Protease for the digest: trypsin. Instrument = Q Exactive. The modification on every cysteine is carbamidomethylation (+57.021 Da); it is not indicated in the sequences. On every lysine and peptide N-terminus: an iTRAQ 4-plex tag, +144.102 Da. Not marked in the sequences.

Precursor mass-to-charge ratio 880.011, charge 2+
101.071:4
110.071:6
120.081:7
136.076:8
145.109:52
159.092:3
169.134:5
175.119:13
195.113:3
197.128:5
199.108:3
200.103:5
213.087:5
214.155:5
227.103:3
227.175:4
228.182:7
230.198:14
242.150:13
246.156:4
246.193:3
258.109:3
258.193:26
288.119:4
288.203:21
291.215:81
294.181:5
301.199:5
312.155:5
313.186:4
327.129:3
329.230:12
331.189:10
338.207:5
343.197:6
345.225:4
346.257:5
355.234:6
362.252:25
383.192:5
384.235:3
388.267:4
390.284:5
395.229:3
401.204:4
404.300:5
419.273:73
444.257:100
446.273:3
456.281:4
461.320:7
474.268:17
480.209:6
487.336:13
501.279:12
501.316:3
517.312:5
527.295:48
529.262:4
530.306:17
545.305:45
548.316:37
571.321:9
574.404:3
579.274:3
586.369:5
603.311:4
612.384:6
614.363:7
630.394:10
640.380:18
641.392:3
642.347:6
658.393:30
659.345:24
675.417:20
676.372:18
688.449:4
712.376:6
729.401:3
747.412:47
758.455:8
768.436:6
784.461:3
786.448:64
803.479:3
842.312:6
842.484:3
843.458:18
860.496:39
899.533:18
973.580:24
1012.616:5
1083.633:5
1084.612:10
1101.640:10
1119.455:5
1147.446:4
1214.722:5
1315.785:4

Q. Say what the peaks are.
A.
y1: 291.22
y2: 362.25
y3: 419.27
y4: 548.32
y5: 676.37
y6: 747.41
y7: 860.50
y8: 973.58
y9: 1101.64
y10: 1214.72
b1: 258.19
b2: 329.23
b3: 444.26
b4: 545.31
b5: 658.39
b6: 786.45
b7: 899.53
b8: 1012.62
y2-NH3: 345.23
y4-H2O: 530.31
y5-NH3: 659.35
y6-H2O: 729.40
y7-H2O: 842.48
y9-NH3: 1084.61
b4-H2O: 527.30
b5-H2O: 640.38
b6-H2O: 768.44
a1: 230.20
a4: 517.31
a5: 630.39
a6: 758.46
int(AQ): 200.10
int(LQ-CO): 214.16
int(IL): 227.18
int(LQ): 242.15
int(QE): 258.11
int(ADT): 288.12
int(LAQ): 313.19
int(TLQ): 343.20
int(LQI): 355.23
int(ADTL): 401.20
int(TLQI): 456.28
imm. Q: 101.07
whole tag: 145.11

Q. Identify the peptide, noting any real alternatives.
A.
* LADTLQILAQEGAK: 99%

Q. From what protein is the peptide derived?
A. Glutathione hydrolase 1 proenzyme (Ggt1, Q60928), residues 212 to 225.

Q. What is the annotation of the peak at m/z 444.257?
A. m/z 444.257 is identified as b3, representing the first 3 residues (LAD), charge 1+.